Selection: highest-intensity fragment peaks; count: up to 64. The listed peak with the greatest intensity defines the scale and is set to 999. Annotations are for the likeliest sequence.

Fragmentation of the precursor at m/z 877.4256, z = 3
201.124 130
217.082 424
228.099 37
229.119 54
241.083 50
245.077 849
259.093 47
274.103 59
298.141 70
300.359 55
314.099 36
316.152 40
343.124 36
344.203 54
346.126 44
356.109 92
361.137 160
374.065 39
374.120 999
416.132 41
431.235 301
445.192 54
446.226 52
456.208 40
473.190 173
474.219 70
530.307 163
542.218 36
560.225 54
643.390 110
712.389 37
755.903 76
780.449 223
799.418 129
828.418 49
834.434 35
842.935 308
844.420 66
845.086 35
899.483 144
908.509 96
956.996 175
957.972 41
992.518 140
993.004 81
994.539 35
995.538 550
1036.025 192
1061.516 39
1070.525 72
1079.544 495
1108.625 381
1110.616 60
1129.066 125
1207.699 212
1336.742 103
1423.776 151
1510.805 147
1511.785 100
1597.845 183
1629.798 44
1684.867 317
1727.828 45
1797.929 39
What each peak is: 344.203: y2; 431.235: y3; 530.307: y4; 643.390: y5; 780.449: y6; 908.509: y7; 995.538: y8; 1108.625: y9; 1207.699: y10; 1336.742: y11; 1423.776: y12; 712.389: y12++; 1510.805: y13; 755.903: y13++; 1597.845: y14; 799.418: y14++; 1684.867: y15; 842.935: y15++; 1797.929: y16; 899.483: y16++; 956.996: y17++; 992.518: y18++; 1036.025: y19++; 1079.544: y20++; 1129.066: y21++; 245.077: b2; 374.120: b3; 473.190: b4; 560.225: b5; 834.434: y15-NH3++; 1070.525: y20-H2O++; 356.109: b3-H2O; 542.218: b5-H2O; 217.082: a2; 346.126: a3; 445.192: a4; 201.124: IS internal; 229.119: EV internal; 241.083: EE-H2O internal; 259.093: EE internal; 274.103: SAD internal; 298.141: EVS-H2O internal; 316.152: EVS internal; 361.137: SSAD internal
Peptide call: DEEVSSADISSSSEVISQHLVSYR(+6) [firm]
Mods: a heavy SILAC label on R24 | Monoisotopic mass: 2629.2451 Da | Explained intensity: 89% | Cleavages seen: 21 of 23 | Source protein: Nucleoprotein TPR (TPR, P12270) | Position in protein: 518-541 | Taxon: Homo sapiens | Precursor neutral mass: 2629.255 Da | Residues whose order the peaks leave open: D1-E2, Y23-R24

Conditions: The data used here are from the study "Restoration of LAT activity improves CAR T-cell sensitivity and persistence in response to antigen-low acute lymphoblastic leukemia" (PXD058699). The sample was taken from Homo sapiens. The sample: strain: Jurkat (CD22BBz CAR clone) co-incubated with NALM6; material: cells; time: 15 min co-incubation; extract: phosphopeptides (TiO2 and Fe-NTA enrichment); fraction: high pH fraction 6. Peptides were produced with trypsin as the protease. Mass spectrometer: Q Exactive HF-X. Fragmentation method: HCD.